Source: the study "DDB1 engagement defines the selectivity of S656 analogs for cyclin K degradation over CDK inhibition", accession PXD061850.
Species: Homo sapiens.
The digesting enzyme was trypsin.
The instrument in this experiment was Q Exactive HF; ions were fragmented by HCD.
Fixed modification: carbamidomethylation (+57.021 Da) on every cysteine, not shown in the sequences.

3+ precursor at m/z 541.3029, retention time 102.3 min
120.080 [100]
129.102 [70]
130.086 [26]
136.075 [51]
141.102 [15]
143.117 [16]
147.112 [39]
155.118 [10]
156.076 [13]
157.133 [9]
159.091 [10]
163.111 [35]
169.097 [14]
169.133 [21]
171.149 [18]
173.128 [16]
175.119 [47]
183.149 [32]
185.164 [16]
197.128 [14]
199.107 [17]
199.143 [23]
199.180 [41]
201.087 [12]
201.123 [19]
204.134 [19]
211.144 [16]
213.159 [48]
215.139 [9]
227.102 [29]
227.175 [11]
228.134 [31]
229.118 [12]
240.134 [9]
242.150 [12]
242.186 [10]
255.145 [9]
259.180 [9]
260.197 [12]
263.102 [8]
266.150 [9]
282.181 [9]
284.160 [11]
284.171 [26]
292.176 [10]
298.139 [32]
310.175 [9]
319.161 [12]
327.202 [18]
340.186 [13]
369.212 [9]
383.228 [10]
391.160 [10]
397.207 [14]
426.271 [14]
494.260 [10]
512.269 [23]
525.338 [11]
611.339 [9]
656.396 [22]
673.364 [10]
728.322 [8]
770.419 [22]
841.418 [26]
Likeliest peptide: [+26.0157]-EKVEVQLPELFHK (85%)
PTMs: an acetaldehyde adduct on the N-terminus
Error: -0.4 ppm
Matched intensity: 30%
Residues the ladder does not order: E1-K2, Q6-L7, E9-F11
Ion assignments:
* 120.080 = imm F
* 129.102 = y1-H2O
* 130.086 = y1-NH3
* 147.112 = y1
* 266.150 = b2-H2O
* 284.160 = b2
* 284.171 = y2
* 340.186 = LPE internal
* 383.228 = b3
* 494.260 = b4-H2O
* 512.269 = b4
* 611.339 = b5
* 673.364 = y5
* 770.419 = y6